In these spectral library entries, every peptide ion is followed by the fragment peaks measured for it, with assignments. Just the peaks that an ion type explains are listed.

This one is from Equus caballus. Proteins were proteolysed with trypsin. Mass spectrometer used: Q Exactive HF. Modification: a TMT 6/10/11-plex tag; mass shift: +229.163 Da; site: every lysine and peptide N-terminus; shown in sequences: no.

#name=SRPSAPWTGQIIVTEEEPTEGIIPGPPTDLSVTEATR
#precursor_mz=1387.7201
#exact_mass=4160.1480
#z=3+
| ProductMz | rel. int. | assignment |
| ----- | ----- | ----- |
| 155.081 | 9 | internal PG |
| 171.113 | 3 | internal GI |
| 175.119 | 4 | y1 |
| 199.108 | 5 | internal PT |
| 231.098 | 3 | internal TE |
| 310.139 | 4 | internal EPT-H2O |
| 328.150 | 4 | internal EPT |
| 347.203 | 6 | y3 |
| 385.171 | 13 | internal PTEG |
| 411.187 | 4 | internal PPTD |
| 473.303 | 5 | b2 |
| 498.255 | 9 | internal PTEGI |
| 565.262 | 3 | internal PGPPTD |
| 577.294 | 5 | y5 |
| 595.306 | 3 | y11^2+ |
| 643.833 | 33 | y12^2+ |
| 649.346 | 18 | b10^2+ |
| 705.888 | 22 | b11^2+ |
| 720.870 | 13 | y14^2+ |
| 728.425 | 6 | b5 |
| 762.430 | 21 | b12^2+ |
| 763.393 | 7 | y7 |
| 777.412 | 3 | y15^2+ |
| 811.964 | 13 | b13^2+ |
| 862.489 | 6 | b14^2+ |
| 876.478 | 25 | y8 |
| 918.504 | 4 | b15-NH3^2+ |
| 927.009 | 6 | b15^2+ |
| 1011.558 | 3 | b7 |
| 1056.052 | 16 | b17^2+ |
| 1092.552 | 4 | y10 |
| 1189.605 | 17 | y11 |
| 1219.623 | 4 | b20^2+ |
| 1220.125 | 7 | b20^2+ iso1 |
| 1248.134 | 13 | b21^2+ |
| 1286.659 | 9 | y12 |
| 1297.684 | 4 | b10 |
| 1304.676 | 5 | b22^2+ |
| 1305.177 | 9 | b22^2+ iso1 |
| 1343.680 | 14 | y13 |
| 1382.776 | 4 | a11 |
| 1410.769 | 6 | b11 |
| 1422.720 | 3 | y14-H2O |
| 1423.715 | 5 | y14-NH3 |
| 1440.732 | 100 | y14 |
| 1495.858 | 5 | a12 |
| 1523.853 | 7 | b12 |
| 1553.818 | 12 | y15 |
| 1594.926 | 5 | a13 |
| 1622.921 | 7 | b13 |
| 1853.000 | 5 | b15 |
| 1982.055 | 6 | b16 |
| 2051.068 | 9 | y20 |
| 2083.104 | 8 | a17 |
| 2111.100 | 15 | b17 |
| 2693.440 | 7 | a23 |
| 2721.436 | 4 | b23 |
Certainty: 0.99

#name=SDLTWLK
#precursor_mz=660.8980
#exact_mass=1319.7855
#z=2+
| ProductMz | rel. int. | assignment |
| ----- | ----- | ----- |
| 159.092 | 17 | imm. W |
| 230.170 | 100 | whole tag |
| 289.207 | 4 | a1 |
| 317.202 | 8 | b1 |
| 376.275 | 50 | y1 |
| 432.229 | 47 | b2 |
| 489.360 | 21 | y2 |
| 545.313 | 16 | b3 |
| 618.367 | 5 | a4 |
| 628.350 | 5 | b4-H2O |
| 646.361 | 25 | b4 |
| 675.439 | 17 | y3 |
| 776.487 | 13 | y4 |
| 804.444 | 8 | a5 |
| 832.440 | 15 | b5 |
| 889.570 | 13 | y5 |
| 945.523 | 11 | b6 |
| 1004.596 | 5 | y6 |
Certainty: 0.99

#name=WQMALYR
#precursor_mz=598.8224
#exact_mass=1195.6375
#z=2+
| ProductMz | rel. int. | assignment |
| ----- | ----- | ----- |
| 112.087 | 5 | imm. R-NH3 |
| 136.076 | 37 | imm. Y |
| 158.092 | 12 | y1-NH3 |
| 175.119 | 46 | y1 |
| 230.170 | 100 | whole tag |
| 321.155 | 16 | y2-NH3 |
| 331.143 | 5 | internal QMA |
| 338.181 | 5 | y2 |
| 388.255 | 7 | a1 |
| 416.250 | 12 | b1 |
| 522.303 | 4 | y4 |
| 544.308 | 22 | b2 |
| 647.354 | 4 | a3 |
| 653.343 | 7 | y5 |
| 675.348 | 26 | b3 |
| 718.390 | 4 | a4 |
| 746.385 | 34 | b4 |
| 781.403 | 11 | y6 |
| 859.470 | 13 | b5 |
Certainty: 0.99